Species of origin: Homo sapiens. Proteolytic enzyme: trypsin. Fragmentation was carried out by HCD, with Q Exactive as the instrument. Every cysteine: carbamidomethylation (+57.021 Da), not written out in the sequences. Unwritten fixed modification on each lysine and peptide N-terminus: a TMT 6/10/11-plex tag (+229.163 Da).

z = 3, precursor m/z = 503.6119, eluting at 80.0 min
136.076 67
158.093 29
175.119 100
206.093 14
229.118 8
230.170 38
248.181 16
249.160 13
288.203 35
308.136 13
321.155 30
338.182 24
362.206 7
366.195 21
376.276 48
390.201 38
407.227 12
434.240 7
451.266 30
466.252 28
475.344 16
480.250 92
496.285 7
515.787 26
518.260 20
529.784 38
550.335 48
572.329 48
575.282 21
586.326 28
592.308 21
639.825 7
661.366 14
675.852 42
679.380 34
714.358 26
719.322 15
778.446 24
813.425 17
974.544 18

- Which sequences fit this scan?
  CQGRVEVLYR 0.99

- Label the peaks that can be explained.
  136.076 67 Imm-Y
158.093 29 y1-NH3
175.119 100 y1
206.093 14 ?
229.118 8 int(VE)
230.170 38 tag ion
248.181 16 ?
249.160 13 ?
288.203 35 ?
308.136 13 ?
321.155 30 y2-NH3
338.182 24 y2
362.206 7 a1
366.195 21 b4 2+
376.276 48 ?
390.201 38 b1
407.227 12 ?
434.240 7 y3-NH3
451.266 30 y3
466.252 28 ?
475.344 16 ?
480.250 92 b6 2+
496.285 7 y8 2+
515.787 26 ?
518.260 20 b2
529.784 38 b7 2+
550.335 48 y4
572.329 48 ?
575.282 21 b3
586.326 28 b8 2+
592.308 21 ?
639.825 7 ?
661.366 14 y5-H2O
675.852 42 ?
679.380 34 y5
714.358 26 b4-NH3
719.322 15 ?
778.446 24 y6
813.425 17 b5-NH3
974.544 18 y8-NH3

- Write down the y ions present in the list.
  y1, y2, y3, y4, y5, y6 and y8.

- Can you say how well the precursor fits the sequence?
  Using the theoretical m/z of 503.6117, one obtains an error of +0.4 ppm.

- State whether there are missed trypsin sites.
  1 skipped, after R4.